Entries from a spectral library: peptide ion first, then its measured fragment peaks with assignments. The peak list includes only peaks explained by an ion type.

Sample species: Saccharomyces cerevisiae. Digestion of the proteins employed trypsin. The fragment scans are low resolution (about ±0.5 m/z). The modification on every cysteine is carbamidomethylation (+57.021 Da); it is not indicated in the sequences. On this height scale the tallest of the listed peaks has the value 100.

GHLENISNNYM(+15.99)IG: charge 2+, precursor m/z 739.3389
308.21 11 b3
336.20 44 y3
437.26 14 b4
490.27 31 b9²⁺
499.26 45 y4
551.29 14 b5
571.81 70 b10²⁺
613.31 19 y5
645.32 100 b11²⁺
664.38 79 b6
665.38 42 b6 13C
751.41 25 b7
814.38 22 y7
847.45 12 b8-H2O
865.46 27 b8
866.45 14 b8 13C
979.50 15 b9
1142.56 16 b10
Probability: 99%

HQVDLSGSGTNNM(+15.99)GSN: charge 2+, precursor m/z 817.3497
220.14 13 y2
365.23 14 b3
424.20 37 y4
480.26 40 b4
538.23 49 y5
539.24 12 y5 13C
565.35 19 a5
593.34 89 b5
594.35 40 b5 13C
652.27 48 y6
662.36 24 b6-H2O
679.33 71 b13²⁺
680.38 78 b6
681.38 39 b6 13C
736.29 13 y7-NH3
737.39 51 b7
753.32 20 y7
808.38 100 precursor-H2O²⁺
810.35 40 y8
824.43 63 b8
825.43 23 b8 13C
954.40 14 y10
982.50 32 b10
1096.55 19 b11
Probability: 99%

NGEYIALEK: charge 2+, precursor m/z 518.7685
258.19 7 y2-H2O
276.20 6 y2
301.15 29 b3
389.28 28 y3
436.21 7 a4
446.21 7 b4-H2O
460.32 100 y4
461.32 27 y4 13C
509.80 20 precursor-H2O²⁺
555.39 5 y5-H2O
573.40 82 y5
574.40 21 y5 13C
631.31 6 b6-NH3
719.40 5 y6-NH3
736.46 81 y6
737.46 32 y6 13C
865.51 18 y7
922.53 22 y8
923.53 11 y8 13C
Probability: 99%